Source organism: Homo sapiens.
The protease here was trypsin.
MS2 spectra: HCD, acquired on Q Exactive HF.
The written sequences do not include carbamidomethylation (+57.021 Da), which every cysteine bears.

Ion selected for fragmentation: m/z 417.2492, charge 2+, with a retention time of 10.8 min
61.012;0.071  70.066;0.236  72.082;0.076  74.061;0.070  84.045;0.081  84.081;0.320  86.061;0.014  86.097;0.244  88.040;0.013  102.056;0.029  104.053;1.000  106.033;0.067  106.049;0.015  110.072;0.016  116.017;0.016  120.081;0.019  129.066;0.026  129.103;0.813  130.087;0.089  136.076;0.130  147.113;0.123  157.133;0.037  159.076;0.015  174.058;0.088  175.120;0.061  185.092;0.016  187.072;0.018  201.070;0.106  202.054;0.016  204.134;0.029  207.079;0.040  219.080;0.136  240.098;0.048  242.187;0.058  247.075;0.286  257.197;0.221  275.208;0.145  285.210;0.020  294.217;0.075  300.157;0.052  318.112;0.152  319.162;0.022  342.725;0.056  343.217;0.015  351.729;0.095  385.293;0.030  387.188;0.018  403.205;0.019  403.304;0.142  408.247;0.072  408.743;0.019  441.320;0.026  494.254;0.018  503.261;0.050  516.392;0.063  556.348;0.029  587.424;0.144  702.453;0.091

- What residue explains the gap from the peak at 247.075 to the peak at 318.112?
  The peaks are 71.037 apart, matching alanine (A) with residue mass 71.037.

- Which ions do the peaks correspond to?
  y1 at 147.113 | y2 at 275.208 | y3 at 403.304 | y4 at 516.392 | y5 at 587.424 | y5 2+ at 294.217 | y6 at 702.453 | y6 2+ at 351.729 | b2 at 247.075 | b3 at 318.112 | y1-H2O at 129.103 | y1-NH3 at 130.087 | y2-H2O at 257.197 | y3-H2O at 385.293 | y6-H2O 2+ at 342.725 | y6-NH3 2+ at 343.217 | a2 at 219.080 | precursor-H2O 2+ at 408.247 | internal DA-CO at 159.076 | internal DA at 187.072 | internal IK at 242.187 | internal DAI at 300.157 | internal AIKK at 441.320 | immonium K-NH3 at 84.081 | immonium L/I at 86.097 | immonium D at 88.040 | immonium M at 104.053

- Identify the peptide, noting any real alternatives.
  MDAIKKK
Est. probability: 0.99
Alternatives: none found

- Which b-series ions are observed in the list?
  b2 and b3.

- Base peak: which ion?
  The ion immonium M gives the peak at m/z 104.053; it corresponds to the immonium ion of methionine.